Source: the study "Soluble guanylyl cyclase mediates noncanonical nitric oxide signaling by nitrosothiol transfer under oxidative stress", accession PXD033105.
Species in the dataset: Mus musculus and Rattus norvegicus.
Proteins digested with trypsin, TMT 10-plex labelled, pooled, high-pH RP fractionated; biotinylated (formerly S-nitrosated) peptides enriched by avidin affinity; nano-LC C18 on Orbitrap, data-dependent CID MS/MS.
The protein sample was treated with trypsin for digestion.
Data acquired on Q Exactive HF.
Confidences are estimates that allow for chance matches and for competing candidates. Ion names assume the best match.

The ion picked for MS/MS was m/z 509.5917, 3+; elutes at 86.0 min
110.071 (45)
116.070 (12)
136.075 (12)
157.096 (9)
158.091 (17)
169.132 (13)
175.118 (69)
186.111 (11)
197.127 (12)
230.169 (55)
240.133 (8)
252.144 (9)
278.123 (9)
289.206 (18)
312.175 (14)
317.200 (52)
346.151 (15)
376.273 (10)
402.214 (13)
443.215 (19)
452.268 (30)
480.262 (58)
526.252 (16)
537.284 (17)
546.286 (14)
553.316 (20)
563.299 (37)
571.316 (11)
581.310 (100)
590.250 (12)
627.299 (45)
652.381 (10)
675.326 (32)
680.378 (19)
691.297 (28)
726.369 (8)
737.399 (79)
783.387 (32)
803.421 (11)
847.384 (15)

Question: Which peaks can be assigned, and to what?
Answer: 110.071 = H immonium | 136.075 = Y immonium | 157.096 = VG internal | 158.091 = y1-NH3 | 175.118 = y1 | 230.169 = cleaved tag | 289.206 = a1 | 312.175 = y2 | 317.200 = b1 | 346.151 = y5(2+) | 443.215 = y3 | 452.268 = a2 | 480.262 = b2 | 526.252 = y4-CH4SO | 553.316 = a3 | 563.299 = b3-H2O | 581.310 = b3 | 590.250 = y4 | 627.299 = y5-CH4SO | 652.381 = a4 | 680.378 = b4 | 691.297 = y5 | 726.369 = y6-CH4SO | 737.399 = b5 | 783.387 = y7-CH4SO | 847.384 = y7

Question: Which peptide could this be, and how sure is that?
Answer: (+229.16)-SYTVGVTM(+15.99)MHR
Match confidence: 0.95
Runners-up: n/a

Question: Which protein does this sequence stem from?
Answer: Serpin H1 (Serpinh1, P19324, Mus musculus), residues 228 to 238 (not unique: other genes encoding it, 1).

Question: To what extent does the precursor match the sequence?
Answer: theoretical_mz=509.5934; error=-3.4 ppm.

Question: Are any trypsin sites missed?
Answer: No missed cleavages.

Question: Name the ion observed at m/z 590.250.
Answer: The peak at m/z 590.250 comes from y4, that is, the last 4 residues (MMHR), charge 1+.